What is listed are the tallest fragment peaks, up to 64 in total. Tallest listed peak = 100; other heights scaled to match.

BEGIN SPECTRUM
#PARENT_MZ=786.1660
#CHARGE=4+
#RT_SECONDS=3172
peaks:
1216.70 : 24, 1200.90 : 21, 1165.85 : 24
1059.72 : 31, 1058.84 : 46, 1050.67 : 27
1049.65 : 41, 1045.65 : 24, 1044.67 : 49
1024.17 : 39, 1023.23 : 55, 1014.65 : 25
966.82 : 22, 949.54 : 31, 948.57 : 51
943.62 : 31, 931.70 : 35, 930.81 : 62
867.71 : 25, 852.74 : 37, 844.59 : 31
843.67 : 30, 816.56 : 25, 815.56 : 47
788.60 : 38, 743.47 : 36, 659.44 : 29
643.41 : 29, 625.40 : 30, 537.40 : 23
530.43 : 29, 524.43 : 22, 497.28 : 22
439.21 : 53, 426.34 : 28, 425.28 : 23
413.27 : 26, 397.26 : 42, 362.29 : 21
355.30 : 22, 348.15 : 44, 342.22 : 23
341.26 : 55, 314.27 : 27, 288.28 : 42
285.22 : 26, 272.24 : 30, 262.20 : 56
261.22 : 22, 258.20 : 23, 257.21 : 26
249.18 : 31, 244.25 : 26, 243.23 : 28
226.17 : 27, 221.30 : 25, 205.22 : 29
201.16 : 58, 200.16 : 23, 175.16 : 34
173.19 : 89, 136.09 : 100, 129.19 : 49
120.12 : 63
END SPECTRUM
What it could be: {"SLATAAGAVAGGVAGQGVQSAMNKTQGVELEIR": "99%"}
Explained intensity: 41% | Cleavages seen: 16 of 32 | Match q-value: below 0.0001 | Taxon: Escherichia coli | Observed mass: 3140.635 Da
Peak annotations:
173.19: a2
930.81: y17(2+)
201.16: b2
1023.23: y19(2+)
1044.67: y9
815.56: y7
1058.84: y20(2+)
288.28: y2
1049.65: b24(2+)
788.60: y14(2+)
852.74: y15(2+)
175.16: y1
943.62: y8
272.24: b3
625.40: b8-18
643.41: b8
659.44: y5
530.43: y4
426.34: b5-18
816.56: y7 iso1
1045.65: y9 iso1
497.28: b6-18
355.30: b4-18
1200.90: y24(2+)

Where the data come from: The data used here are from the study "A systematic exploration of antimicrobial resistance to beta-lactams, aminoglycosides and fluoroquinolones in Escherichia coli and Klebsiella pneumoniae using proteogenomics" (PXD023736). The material is from Escherichia coli. Experimental condition: material: cell pellet; medium: Mueller-Hinton II broth; time: overnight culture. The peptides result from digestion with trypsin. Instrument: Orbitrap Fusion Lumos, HCD. Expect fragment mass errors of up to 0.5 m/z.